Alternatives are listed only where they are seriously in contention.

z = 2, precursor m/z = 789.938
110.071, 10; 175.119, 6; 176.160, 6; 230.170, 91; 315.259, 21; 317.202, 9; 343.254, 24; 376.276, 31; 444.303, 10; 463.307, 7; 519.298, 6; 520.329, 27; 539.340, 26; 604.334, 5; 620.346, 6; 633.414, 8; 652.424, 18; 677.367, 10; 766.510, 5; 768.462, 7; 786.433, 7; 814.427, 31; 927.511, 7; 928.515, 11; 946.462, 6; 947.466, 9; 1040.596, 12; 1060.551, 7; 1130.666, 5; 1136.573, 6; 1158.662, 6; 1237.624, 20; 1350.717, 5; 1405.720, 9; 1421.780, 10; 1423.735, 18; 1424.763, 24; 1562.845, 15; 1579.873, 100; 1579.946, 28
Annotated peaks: y1 (376.28); y2 (463.31); y3 (520.33); y4 (633.41); b1 (343.25); b2 (444.30); b3 (604.33); b7 (946.46); a1 (315.26); tag ion (230.17)
Possible peptides: {"[TMT6plex]-ITC[Carbamidomethyl]GGNNIGSK[TMT6plex]": "high"}
Modifications: a TMT 6/10/11-plex tag on the N-terminus, carbamidomethylation on C3 and a TMT 6/10/11-plex tag on K11
Formula: C60[13C]8H117N17[15N]2O21S
Share of listed intensity explained: 34%
Cleavages seen: 7 of 10
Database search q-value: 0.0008
Observed mass: 1577.861 Da

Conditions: Sample species: Homo sapiens. The sample: material: esophageal biopsy; multiplexed: Barrett's esophagus, paired adjacent normal and non-Barrett's control biopsies. Protease for the digest: trypsin. MS/MS acquired on Q Exactive HF-X. The software merged each recognised isotope cluster into one peak at charge 1.